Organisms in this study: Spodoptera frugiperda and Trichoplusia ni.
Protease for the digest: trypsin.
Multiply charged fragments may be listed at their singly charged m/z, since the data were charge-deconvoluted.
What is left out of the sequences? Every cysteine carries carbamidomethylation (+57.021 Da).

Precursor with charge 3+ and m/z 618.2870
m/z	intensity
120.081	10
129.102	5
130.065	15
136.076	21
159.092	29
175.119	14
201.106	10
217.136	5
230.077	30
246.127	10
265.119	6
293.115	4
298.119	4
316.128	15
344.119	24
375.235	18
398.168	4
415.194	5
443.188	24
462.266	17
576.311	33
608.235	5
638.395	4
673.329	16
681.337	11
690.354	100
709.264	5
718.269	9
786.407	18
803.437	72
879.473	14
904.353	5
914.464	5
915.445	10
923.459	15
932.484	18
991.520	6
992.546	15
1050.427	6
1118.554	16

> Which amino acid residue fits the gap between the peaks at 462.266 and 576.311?
The two peaks differ by 114.045; this matches asparagine (N), residue mass 114.043.

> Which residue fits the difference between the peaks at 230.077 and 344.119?
Measured gap 114.042 versus residue mass 114.043: a match to asparagine (N).

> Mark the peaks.
- y1 +R, 175.119
- y3 +SI, 375.235
- y4 +S, 462.266
- y5 +N, 576.311
- y6 +N, 690.354
- y7 +L, 803.437
- y8 +E, 932.484
- y9 +W, 1118.554
- b2 +DN, 230.077
- b3 +N, 344.119
- b4 +V, 443.188
- y6-NH3, 673.329
- y7-NH3, 786.407
- y8-H2O, 914.464
- y8-NH3, 915.445
- b6-NH3, 718.269
- b7-NH3, 904.353
- a3, 316.128
- a4, 415.194
- YE-CO internal, 265.119
- YE internal, 293.115
- YEWE internal, 608.235
- imm Y, 136.076
- imm W, 159.092

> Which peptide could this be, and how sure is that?
- DNNVYEWELNNSSIR [high, 99%]

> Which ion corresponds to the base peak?
Assignment for m/z 690.354: y6, i.e. the last 6 residues (NNSSIR), charge 1+.

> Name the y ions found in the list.
y1, y3, y4, y5, y6, y7, y8 and y9.